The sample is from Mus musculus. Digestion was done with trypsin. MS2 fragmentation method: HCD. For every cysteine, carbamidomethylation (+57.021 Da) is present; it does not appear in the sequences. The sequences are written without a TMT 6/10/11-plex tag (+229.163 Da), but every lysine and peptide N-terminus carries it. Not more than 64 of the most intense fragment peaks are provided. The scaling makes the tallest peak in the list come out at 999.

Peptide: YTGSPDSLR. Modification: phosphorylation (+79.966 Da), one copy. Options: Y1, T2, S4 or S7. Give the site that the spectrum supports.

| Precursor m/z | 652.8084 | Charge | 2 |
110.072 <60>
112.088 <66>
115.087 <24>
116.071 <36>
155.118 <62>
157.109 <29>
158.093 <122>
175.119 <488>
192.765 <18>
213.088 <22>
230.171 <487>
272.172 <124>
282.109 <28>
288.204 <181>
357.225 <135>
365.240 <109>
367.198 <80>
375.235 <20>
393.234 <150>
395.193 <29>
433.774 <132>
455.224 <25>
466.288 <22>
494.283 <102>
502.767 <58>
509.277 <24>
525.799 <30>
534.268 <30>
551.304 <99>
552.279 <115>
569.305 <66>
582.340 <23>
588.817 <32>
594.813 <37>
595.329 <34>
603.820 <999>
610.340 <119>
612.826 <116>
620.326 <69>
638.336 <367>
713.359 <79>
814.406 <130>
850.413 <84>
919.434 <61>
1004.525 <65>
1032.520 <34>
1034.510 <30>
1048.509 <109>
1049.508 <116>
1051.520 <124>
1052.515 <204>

It is on S7, making the peptide YTGSPDS[Phospho]LR. What is seen for b4 at 638.336 and b6 at 850.413 fits S7 and does not fit S4. Ion evidence (b2 at 494.283, b3 at 551.304 and b4 at 638.336) fits S7, not T2. What is seen for b1 at 393.234, b2 at 494.283 and b4 at 638.336 fits S7 and does not fit Y1.

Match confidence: 0.99
Fragment annotation: parent-H3PO4^2 = 603.820 | y1 = 175.119 | intact tag = 230.171 | b4 = 638.336 | y2 = 288.204 | b1 = 393.234 | y3-H3PO4 = 357.225 | y8-H3PO4 = 814.406 | y1-NH3 = 158.093 | a4 = 610.340 | a1 = 365.240 | b2 = 494.283 | b3 = 551.304 | b6 = 850.413 | y7-H3PO4 = 713.359 | b4-H2O = 620.326 | y5-H3PO4 = 569.305 | R-NH3 immonium = 112.088 | b7-H3PO4 = 919.434 | b8-H3PO4 = 1032.520 | y1-H2O = 157.109 | a2 = 466.288 | int(PD) = 213.088